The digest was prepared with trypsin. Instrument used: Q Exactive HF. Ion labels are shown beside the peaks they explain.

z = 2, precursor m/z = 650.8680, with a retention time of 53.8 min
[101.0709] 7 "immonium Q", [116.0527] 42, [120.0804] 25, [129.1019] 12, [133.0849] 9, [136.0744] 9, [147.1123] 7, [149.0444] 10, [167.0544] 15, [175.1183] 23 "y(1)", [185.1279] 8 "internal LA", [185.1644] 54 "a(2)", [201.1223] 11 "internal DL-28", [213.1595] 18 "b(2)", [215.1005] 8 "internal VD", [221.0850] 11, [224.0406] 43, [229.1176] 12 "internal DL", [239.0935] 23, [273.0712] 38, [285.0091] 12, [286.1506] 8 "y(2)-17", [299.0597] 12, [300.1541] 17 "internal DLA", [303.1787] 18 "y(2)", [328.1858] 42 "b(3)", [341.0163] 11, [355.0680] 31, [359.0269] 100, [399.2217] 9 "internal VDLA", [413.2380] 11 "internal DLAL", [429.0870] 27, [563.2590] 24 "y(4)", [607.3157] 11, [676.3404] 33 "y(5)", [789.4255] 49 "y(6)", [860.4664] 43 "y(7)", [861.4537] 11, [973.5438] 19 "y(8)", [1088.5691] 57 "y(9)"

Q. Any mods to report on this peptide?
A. Nope.

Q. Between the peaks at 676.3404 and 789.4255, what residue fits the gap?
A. The two peaks differ by 113.0851; this matches leucine or isoleucine (L/I), residue mass 113.0841.

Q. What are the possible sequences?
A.
1. LVDLALLMEQR (confidence 99%)

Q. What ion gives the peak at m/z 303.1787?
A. m/z 303.1787 = y(2); the last 2 residues (QR), charge 1+.